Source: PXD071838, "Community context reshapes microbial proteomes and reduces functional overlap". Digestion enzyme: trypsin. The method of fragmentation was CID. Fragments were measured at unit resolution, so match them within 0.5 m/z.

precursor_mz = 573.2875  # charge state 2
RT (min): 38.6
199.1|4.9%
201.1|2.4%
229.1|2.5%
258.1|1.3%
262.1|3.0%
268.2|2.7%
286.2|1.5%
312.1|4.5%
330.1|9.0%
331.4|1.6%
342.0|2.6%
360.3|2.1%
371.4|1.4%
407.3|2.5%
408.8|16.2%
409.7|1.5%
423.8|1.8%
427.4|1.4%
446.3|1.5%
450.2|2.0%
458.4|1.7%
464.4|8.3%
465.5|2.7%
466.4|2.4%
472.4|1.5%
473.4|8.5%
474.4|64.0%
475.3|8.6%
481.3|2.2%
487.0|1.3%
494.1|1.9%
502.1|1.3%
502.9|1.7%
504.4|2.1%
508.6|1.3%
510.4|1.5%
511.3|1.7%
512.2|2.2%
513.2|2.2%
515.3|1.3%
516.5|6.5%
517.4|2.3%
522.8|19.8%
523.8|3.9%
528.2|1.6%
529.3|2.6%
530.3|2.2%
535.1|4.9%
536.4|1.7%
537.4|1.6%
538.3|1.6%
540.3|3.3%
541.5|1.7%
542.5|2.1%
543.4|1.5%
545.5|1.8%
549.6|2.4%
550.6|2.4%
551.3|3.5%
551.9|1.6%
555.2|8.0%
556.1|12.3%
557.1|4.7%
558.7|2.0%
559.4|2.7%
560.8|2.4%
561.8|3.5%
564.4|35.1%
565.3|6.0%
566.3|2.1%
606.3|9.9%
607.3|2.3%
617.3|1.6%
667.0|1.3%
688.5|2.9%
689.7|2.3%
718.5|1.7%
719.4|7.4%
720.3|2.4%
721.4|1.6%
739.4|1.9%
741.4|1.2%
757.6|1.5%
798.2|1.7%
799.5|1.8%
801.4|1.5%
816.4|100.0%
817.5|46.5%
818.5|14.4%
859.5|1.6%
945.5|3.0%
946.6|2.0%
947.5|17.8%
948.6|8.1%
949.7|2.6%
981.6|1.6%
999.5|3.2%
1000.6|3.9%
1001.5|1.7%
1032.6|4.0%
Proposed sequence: TPMPIAQMEK (secure)
Elemental formula: C49H84N12O15S2
Mass error: -1.4 ppm
Intensity explained: 63%
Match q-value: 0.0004
Neutral mass: 1144.560 Da
Residues the ladder does not order: M8-E9
Labelled peaks: 199.1 b2, 312.1 b3-H2O, 330.1 b3, 360.3 y6++, 407.3 y3, 408.8 y7++, 474.4 y8++, 512.2 a5, 522.8 y9++, 535.1 y4, 540.3 b5, 564.4 precursor-H2O++, 606.3 y5, 607.3 y5 isotope, 719.4 y6, 720.3 y6 isotope, 816.4 y7, 817.5 y7 isotope, 947.5 y8, 948.6 y8 isotope, 999.5 b9